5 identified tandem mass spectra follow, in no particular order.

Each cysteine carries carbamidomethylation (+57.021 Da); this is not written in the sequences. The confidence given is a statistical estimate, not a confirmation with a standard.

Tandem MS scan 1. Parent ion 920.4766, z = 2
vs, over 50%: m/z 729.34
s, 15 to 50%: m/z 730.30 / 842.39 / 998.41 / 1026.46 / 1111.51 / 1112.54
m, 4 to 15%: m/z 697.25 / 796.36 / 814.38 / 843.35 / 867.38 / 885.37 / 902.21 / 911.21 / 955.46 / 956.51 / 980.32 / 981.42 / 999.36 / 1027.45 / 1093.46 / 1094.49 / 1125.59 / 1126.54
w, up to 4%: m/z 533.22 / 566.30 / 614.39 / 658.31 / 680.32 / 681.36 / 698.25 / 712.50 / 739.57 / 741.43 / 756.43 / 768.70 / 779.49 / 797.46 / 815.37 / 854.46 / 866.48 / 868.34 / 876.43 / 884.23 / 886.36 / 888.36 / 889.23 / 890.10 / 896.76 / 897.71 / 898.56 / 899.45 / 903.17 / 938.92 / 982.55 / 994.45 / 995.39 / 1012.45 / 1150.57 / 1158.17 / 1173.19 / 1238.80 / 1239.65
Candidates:
1) EQESQLVALIPVQDDR - 0.90
Elemental formula: C78H130N22O29 | Matched intensity: 81% | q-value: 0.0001
Labelled peaks: y6 (729.34), y7 +I (842.39), y8 +L (955.46), y9 +A (1026.46), y10 +V (1125.59), y11 +L (1238.80), b7 (814.38), b8 +A (885.37), b9 +L (998.41), b10 +I (1111.51), b6-H2O (697.25), b7-H2O (796.36), b8-H2O (867.38), b9-H2O (980.32), b10-H2O (1093.46), y6 M+1 (730.30), b7 M+1 (815.37), y7 M+1 (843.35), b8 M+1 (886.36), y8 M+1 (956.51), b9 M+1 (999.36), y9 M+1 (1027.45), b10 M+1 (1112.54), y10 M+1 (1126.54), y11 M+1 (1239.65)

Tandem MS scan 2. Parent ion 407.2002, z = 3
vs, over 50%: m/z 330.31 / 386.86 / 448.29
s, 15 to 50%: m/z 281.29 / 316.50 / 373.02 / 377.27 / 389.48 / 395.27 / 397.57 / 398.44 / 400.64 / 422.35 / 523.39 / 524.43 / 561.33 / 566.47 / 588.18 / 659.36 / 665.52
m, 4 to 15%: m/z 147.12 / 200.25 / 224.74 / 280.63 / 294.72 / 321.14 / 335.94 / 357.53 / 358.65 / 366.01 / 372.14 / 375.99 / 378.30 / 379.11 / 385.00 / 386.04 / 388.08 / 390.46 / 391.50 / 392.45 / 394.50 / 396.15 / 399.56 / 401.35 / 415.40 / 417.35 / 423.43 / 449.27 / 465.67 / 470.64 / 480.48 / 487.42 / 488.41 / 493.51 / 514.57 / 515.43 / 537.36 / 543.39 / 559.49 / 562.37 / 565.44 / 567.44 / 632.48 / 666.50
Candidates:
1) GRDCVAIASDR - 0.99
Elemental formula: C47H82N18O18S | Matched intensity: 52% | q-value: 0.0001
Labelled peaks: y3 +SDR (377.27), y4 +A (448.29), y5 +I (561.33), y5^2+ (281.29), y6 +A (632.48), y6^2+ (316.50), b5 (588.18), b5^2+ (294.72), b6 +A (659.36), b6^2+ (330.31), b7^2+ +I (386.86), b8^2+ +A (422.35), b10^2+ +SD (523.39), y5-H2O (543.39), prec-H2O^3+ (401.35), y3 M+1 (378.30), y4 M+1 (449.27), y5 M+1 (562.37)

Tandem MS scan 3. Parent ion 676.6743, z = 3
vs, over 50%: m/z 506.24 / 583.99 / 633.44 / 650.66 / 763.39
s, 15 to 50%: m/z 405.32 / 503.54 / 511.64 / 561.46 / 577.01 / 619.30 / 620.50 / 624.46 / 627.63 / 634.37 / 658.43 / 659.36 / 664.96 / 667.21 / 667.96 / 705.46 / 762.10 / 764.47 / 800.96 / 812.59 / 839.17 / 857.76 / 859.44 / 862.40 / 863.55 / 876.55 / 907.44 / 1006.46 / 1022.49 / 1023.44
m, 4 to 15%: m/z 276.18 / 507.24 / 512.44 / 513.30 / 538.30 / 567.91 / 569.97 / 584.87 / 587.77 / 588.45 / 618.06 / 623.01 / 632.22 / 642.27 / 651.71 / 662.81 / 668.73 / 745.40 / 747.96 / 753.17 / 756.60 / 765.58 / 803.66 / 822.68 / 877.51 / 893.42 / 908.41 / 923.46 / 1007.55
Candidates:
1) ITAAHQGDIVCVSGLTETR - 0.99
Elemental formula: C84H142N26O30S | Matched intensity: 57% | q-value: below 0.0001
Labelled peaks: y2 +TR (276.18), y3 +E (405.32), y4 +T (506.24), y5 +L (619.30), y7 +SG (763.39), y8 +V (862.40), y9 +C (1022.49), y9^2+ (511.64), y10^2+ +V (561.46), y11^2+ +I (618.06), b10 (1006.46), b11^2+ +C (583.99), b12^2+ +V (633.44), b14^2+ +SG (705.46), b15^2+ +L (762.10), b16^2+ +T (812.59), y6-NH3 (659.36), y7-H2O (745.40), b12-H2O^2+ (624.46), b13-H2O^2+ (667.96), b9 or y17^2+ (907.44), y4 M+1 (507.24), y7 M+1 (764.47), y8 M+1 (863.55), b10 M+1 (1007.55)

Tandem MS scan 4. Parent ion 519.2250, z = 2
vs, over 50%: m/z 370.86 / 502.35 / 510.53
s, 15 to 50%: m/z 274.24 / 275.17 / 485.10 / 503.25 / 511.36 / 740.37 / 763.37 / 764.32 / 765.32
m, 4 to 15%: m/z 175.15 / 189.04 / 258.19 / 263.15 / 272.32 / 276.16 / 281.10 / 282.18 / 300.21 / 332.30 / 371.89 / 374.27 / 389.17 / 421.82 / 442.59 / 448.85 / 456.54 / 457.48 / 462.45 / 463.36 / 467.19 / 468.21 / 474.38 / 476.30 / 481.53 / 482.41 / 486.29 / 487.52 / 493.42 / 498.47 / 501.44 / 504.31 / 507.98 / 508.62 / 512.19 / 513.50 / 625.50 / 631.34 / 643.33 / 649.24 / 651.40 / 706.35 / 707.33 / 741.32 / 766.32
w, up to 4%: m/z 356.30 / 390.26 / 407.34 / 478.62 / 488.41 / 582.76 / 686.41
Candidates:
1) NCGGM[+15.9949]IDVR - 0.90
Elemental formula: C39H68N14O15S2 | Matched intensity: 38% | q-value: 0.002
Labelled peaks: y1 +R (175.15), y2 +V (274.24), y4 +ID (502.35), y6 +GM[+15.9949] (706.35), y7 +G (763.37), y8^2+ +C (462.45), b2 +NC (275.17), b6 (649.24), b7 +D (764.32), b2-NH3 (258.19), b4 or y3 (389.17), prec-H2O^2+ (510.53), b7 M+1 (765.32)

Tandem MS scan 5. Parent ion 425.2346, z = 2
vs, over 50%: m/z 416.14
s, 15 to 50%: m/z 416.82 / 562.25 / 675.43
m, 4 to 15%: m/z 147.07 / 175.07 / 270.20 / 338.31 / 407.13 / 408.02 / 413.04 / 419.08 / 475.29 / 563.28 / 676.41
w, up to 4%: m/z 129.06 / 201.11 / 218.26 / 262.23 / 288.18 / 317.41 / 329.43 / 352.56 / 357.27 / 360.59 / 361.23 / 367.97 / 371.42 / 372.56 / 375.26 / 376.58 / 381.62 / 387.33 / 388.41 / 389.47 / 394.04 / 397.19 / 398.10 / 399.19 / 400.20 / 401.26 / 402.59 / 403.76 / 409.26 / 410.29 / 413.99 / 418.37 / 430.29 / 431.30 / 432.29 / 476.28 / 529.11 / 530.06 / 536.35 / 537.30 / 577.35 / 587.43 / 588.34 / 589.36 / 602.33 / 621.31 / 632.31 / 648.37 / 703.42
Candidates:
1) SSLSSAVAK - 0.90
Elemental formula: C35H64N10O14 | Matched intensity: 64% | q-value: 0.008
Labelled peaks: y2 +AK (218.26), y4 +AV (388.41), y5 +S (475.29), y6 +S (562.25), y7 +L (675.43), y7^2+ (338.31), b2 +SS (175.07), b3 +L (288.18), b4 +S (375.26), b3-H2O (270.20), prec-H2O^2+ (416.14), y5 M+1 (476.28), y6 M+1 (563.28), y7 M+1 (676.41)

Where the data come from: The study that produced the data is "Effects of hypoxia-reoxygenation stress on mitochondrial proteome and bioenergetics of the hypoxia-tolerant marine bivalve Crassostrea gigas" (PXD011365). The biological source of the sample is Magallana gigas. Digested with trypsin. MS2 resolution: low (0.5 m/z tolerance).